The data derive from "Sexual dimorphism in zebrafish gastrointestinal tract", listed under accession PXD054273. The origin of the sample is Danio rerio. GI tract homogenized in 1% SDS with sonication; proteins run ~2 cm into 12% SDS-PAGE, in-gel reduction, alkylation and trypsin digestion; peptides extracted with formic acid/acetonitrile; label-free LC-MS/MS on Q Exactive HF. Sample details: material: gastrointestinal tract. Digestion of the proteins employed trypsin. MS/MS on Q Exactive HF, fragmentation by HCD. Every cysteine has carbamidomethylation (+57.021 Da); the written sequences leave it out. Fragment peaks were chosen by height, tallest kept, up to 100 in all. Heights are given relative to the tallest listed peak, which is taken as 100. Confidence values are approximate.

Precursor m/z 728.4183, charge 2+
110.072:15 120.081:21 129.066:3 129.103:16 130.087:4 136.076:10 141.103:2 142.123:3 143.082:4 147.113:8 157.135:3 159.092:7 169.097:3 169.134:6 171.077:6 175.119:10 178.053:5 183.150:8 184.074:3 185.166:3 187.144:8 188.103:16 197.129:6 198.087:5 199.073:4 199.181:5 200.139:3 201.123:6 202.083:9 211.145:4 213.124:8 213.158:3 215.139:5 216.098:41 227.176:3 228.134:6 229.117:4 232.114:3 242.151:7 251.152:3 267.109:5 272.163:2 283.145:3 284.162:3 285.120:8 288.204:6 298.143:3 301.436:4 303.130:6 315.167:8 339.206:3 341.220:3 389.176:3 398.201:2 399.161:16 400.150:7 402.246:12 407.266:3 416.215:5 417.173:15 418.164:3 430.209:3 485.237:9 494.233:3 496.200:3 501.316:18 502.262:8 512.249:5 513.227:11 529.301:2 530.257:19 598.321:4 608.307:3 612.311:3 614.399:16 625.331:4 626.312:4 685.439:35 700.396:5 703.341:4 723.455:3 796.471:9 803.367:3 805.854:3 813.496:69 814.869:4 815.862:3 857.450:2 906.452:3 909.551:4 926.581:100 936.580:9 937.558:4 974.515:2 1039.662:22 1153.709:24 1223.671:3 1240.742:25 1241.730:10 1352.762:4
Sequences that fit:
- NTSNIIQAIVNLR (99%)
Modifications: none
Elemental formula: C62H110N20O20
Monoisotopic mass: 1454.8205 Da
Precursor mass error: +1.0 ppm
Explained intensity: 66%
Bonds covered: 11 of 12
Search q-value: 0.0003
Peptide ends: one end was not made by the enzyme
Assigned peaks: 175.119 is y1; 184.074 is internal SN-H2O; 185.166 is internal IV-CO; 188.103 is a2; 198.087 is b2-H2O; 199.073 is b2-NH3; 199.181 is internal II-CO; 200.139 is internal NI-CO; 202.083 is internal SN; 213.158 is internal IV; 216.098 is b2; 227.176 is internal II; 228.134 is internal NI; 242.151 is internal IQ; 285.120 is b3-H2O; 288.204 is y2; 303.130 is b3; 315.167 is internal SNI; 341.220 is internal NII; 389.176 is a4; 399.161 is b4-H2O; 400.150 is b4-NH3; 402.246 is y3; 416.215 is internal TSNI; 417.173 is b4; 501.316 is y4; 502.262 is a5; 512.249 is b5-H2O; 513.227 is b5-NH3; 530.257 is b5; 614.399 is y5; 625.331 is b6-H2O; 626.312 is b6-NH3; 685.439 is y6; 796.471 is y7-NH3; 813.496 is y7; 909.551 is y8-NH3; 926.581 is y8; 1039.662 is y9; 1153.709 is y10; 1240.742 is y11